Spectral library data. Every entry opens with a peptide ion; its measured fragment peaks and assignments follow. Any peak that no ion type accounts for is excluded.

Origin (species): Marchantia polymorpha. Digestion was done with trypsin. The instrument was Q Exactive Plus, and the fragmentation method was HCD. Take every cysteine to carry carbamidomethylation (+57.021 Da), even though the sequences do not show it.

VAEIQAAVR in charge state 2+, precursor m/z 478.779
101.071   72 (imm Q), 102.055   70 (imm E), 112.087   24 (imm R-NH3), 143.118   999 (a2), 158.092   30 (y1-NH3)
171.112   865 (b2), 173.092   41 (internal AE-CO), 175.119   267 (y1), 201.087   137 (internal AE), 242.149   79 (internal IQ)
257.160   24 (y2-NH3), 272.160   32 (a3), 274.188   68 (y2), 300.155   348 (b3), 314.171   32 (internal AEI)
329.205   53 (y6 2+), 345.224   143 (y3), 385.244   28 (a4), 413.239   26 (b4), 416.260   374 (y4)
442.230   26 (internal AEIQ), 527.293   110 (y5-NH3), 544.319   674 (y5), 657.402   495 (y6), 768.432   44 (y7-H2O)
769.421   37 (y7-NH3), 786.444   762 (y7), 839.470   30 (y8-H2O), 857.482   448 (y8)
Estimated confidence: 0.99